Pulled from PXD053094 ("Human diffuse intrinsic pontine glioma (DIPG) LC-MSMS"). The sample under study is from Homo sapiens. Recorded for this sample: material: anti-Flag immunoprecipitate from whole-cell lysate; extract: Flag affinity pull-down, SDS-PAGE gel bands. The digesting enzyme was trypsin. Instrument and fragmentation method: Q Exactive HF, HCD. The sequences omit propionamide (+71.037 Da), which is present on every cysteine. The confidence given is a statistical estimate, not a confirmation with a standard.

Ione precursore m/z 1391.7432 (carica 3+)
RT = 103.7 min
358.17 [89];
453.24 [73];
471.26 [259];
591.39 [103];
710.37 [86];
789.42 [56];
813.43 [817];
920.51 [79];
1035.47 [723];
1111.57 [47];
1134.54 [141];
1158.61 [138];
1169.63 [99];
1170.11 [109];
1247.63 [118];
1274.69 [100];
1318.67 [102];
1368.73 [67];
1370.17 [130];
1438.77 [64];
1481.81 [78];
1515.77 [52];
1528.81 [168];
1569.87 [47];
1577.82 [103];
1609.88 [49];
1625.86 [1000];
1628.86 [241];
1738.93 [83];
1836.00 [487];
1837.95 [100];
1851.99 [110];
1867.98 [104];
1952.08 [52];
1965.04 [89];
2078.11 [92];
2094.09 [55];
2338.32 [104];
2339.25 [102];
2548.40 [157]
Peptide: DNKIPSDLLDKEFLPILQEEPLPPLALVPFTEEEQR
P(correct): 90%
Competing matches: -
Mods: none; Theoretical neutral mass: 4172.1933 Da; Intensity explained: 80%; Bonds covered: 16 of 35; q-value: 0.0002; From protein: GRB10-interacting GYF protein 2 (GIGYF2, Q6Y7W6)
Assigned peaks: 358.17 (b3) | 453.24 (b4-H2O) | 471.26 (b4) | 591.39 (int PPLALV) | 710.37 (int PILQEE) | 813.43 (y14 2+) | 1035.47 (y8) | 1111.57 (b10) | 1134.54 (y9) | 1169.63 (b20 2+) | 1247.63 (y10) | 1274.69 (b22 2+) | 1318.67 (y11) | 1515.77 (b13) | 1528.81 (y13) | 1569.87 (b28 2+) | 1609.88 (b29-NH3 2+) | 1625.86 (y14) | 1628.86 (b14) | 1738.93 (y15) | 1836.00 (y16) | 1851.99 (y32 2+) | 1952.08 (b17) | 1965.04 (y17) | 2094.09 (y18) | 2548.40 (b22)